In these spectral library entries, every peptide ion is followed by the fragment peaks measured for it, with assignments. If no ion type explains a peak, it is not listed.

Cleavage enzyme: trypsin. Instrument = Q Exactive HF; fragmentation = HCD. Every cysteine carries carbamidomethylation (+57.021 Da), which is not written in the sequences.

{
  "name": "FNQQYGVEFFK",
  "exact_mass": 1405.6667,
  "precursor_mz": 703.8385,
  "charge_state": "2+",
  "peakList": [[101.071,19,"imm. Q"],[120.081,100,"imm. F"],[129.102,15,"y1-H2O"],[130.086,10,"y1-NH3"],[136.075,11,"imm. Y"],[147.112,17,"y1"],[157.096,3,"internal-GV"],[234.124,5,"a2"],[243.109,5,"internal-NQ"],[245.092,8,"b2-NH3"],[257.124,4,"internal-QQ"],[262.118,16,"b2"],[277.118,4,"internal-EF"],[286.139,6,"internal-GVE"],[294.181,14,"y2"],[373.151,10,"b3-NH3"],[390.177,8,"b3"],[433.208,3,"internal-GVEF"],[441.249,13,"y3"],[449.201,3,"internal-YGVE"],[552.276,4,"y4-H2O"],[564.278,5,"y9-H2O^2"],[564.777,6,"y9-NH3^2"],[570.295,13,"y4"],[669.361,5,"y5"],[726.381,24,"y6"],[889.446,21,"y7"],[999.496,3,"y8-H2O"],[1000.482,8,"y8-NH3"],[1017.499,7,"y8"],[1128.536,5,"y9-NH3"],[1145.558,5,"y9"]]
}
Match confidence: firm

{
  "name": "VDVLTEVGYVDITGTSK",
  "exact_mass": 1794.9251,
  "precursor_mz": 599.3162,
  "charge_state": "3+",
  "peakList": [[102.056,4,"imm. E"],[129.103,6,"y1-H2O"],[130.086,3,"y1-NH3"],[136.076,100,"imm. Y"],[147.113,5,"y1"],[159.077,4,"internal-TG"],[185.165,3,"internal-VL-CO"],[187.108,15,"a2"],[187.144,3,"internal-LT-CO"],[193.097,13,"internal-GY-CO"],[197.129,8,"internal-LT-H2O"],[201.124,10,"internal-EV-CO"],[203.102,5,"internal-TE-CO"],[213.161,4,"internal-VL"],[215.103,23,"b2"],[215.139,10,"internal-LT"],[221.093,7,"internal-GY"],[229.118,6,"internal-EV"],[231.098,10,"internal-TE"],[234.146,13,"y2"],[314.172,14,"b3"],[320.163,8,"internal-VGY"],[328.187,5,"internal-DVL"],[330.166,8,"internal-TEV"],[335.193,5,"y3"],[374.205,6,"y4-H2O"],[387.188,3,"internal-TEVG"],[392.214,15,"y4"],[475.256,4,"y5-H2O"],[493.260,31,"y5"],[510.289,3,"b5-H2O"],[606.345,20,"y6"],[639.332,8,"b6-H2O"],[657.347,8,"b6"],[703.372,3,"y7-H2O"],[721.372,51,"y7"],[795.418,4,"b8-H2O"],[813.440,4,"b8"],[820.439,22,"y8"],[983.499,3,"y9"],[1040.531,14,"y10"],[1139.589,3,"y11"]]
}
Match confidence: firm

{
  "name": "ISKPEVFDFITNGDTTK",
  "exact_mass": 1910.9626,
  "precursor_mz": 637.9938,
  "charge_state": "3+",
  "peakList": [[102.056,5,"imm. E"],[120.081,100,"imm. F"],[129.102,20,"y1-H2O"],[130.086,7,"y1-NH3"],[147.113,7,"y1"],[173.129,6,"a2"],[201.123,6,"b2"],[216.134,10,"internal-SK"],[227.102,14,"internal-PE"],[248.160,7,"y2"],[263.103,7,"internal-FD"],[326.171,11,"internal-PEV"],[349.207,12,"y3"],[458.742,10,"b8^2"],[521.256,10,"y5"],[588.268,12,"internal-PEVFD"],[635.297,20,"y6"],[654.383,7,"b6"],[736.346,67,"y7"],[849.431,17,"y8"],[916.478,23,"b8"],[1063.543,14,"b9"]]
}
Match confidence: firm

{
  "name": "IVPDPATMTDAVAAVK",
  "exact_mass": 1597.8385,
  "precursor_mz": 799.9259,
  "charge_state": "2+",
  "peakList": [[129.102,11,"y1-H2O"],[141.102,36,"internal-PA-CO"],[147.113,28,"y1"],[169.097,42,"internal-PA"],[185.093,38,"internal-PD-CO"],[185.165,74,"a2"],[213.087,88,"internal-PD"],[213.160,18,"b2"],[246.181,10,"y2"],[252.134,13,"internal-PAT-H2O"],[270.144,19,"internal-PAT"],[284.123,10,"internal-DPA"],[310.137,11,"internal-PDP"],[317.218,14,"y3"],[388.254,12,"y4"],[558.355,16,"y6"],[578.802,31,"y12-H2O^2"],[587.811,100,"y12^2"],[673.383,10,"y7"],[693.846,24,"y14^2"],[774.432,32,"y8"],[905.466,27,"y9"],[1006.527,43,"y10"],[1077.559,24,"y11"],[1174.625,48,"y12"],[1289.621,14,"y13"],[1386.666,28,"y14"]]
}
Match confidence: firm

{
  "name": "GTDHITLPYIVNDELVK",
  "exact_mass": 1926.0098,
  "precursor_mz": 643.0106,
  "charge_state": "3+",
  "peakList": [[110.072,33,"imm. H"],[129.103,20,"y1-H2O"],[136.075,36,"imm. Y"],[147.113,33,"y1"],[246.180,29,"y2"],[359.119,33,"internal-NDE"],[409.213,20,"b8-H2O^2"],[418.221,21,"b8^2"],[458.188,17,"internal-VNDE"],[472.204,24,"internal-NDEL"],[488.302,22,"y4"],[524.244,39,"b5"],[603.336,22,"y5"],[607.276,17,"b6-H2O"],[625.292,36,"b6"],[717.376,56,"y6"],[720.363,55,"b13^2"],[738.380,78,"b7"],[816.443,100,"y7"],[929.529,38,"y8"],[998.498,50,"b9"],[1092.584,24,"y9"],[1111.559,44,"b10"]]
}
Match confidence: firm